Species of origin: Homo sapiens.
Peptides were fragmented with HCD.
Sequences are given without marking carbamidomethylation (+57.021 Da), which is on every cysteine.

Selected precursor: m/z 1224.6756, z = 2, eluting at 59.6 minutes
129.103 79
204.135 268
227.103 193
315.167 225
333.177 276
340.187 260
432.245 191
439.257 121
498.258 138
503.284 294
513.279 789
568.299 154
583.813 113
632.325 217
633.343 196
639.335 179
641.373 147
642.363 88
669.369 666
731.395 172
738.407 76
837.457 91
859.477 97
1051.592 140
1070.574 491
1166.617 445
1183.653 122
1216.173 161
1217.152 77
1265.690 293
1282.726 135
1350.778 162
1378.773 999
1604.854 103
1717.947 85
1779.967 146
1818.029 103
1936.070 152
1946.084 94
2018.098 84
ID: RQLDGVPATIDVLPEIVEAVEGK
Confidence: 99%
Calculated monoisotopic mass: 2447.3272 Da
Intensity explained: 92%
Bonds covered: 14 of 22
From protein: 2-Hydroxyacid oxidase 1 (HAO1, Q9UJM8)
Protein positions: 263-285
Protein's organism: Homo sapiens
Stretches of unproven order: R1-D4, G5-V6, P7-A8, T9-I10, P14-E15, G22-K23
What each peak is:
129.10 → y1-H2O
204.14 → y2
227.10 → PE internal
315.17 → y3-H2O
333.18 → y3
340.19 → LPE internal
432.25 → y4
439.26 → VLPE internal
498.26 → PATID internal
503.28 → y5
513.28 → b4
568.30 → PEIVE internal
583.81 → b11^2
632.33 → y6
633.34 → b12^2
639.34 → PEIVEA internal
641.37 → a6
669.37 → b6
731.40 → y7
837.46 → b8
859.48 → b16^2
1051.59 → b10
1070.57 → y10
1166.62 → b11
1183.65 → y11
1265.69 → b12
1282.73 → y12
1350.78 → a13
1378.77 → b13
1604.85 → b15
1717.95 → b16
1779.97 → y17
1936.07 → y19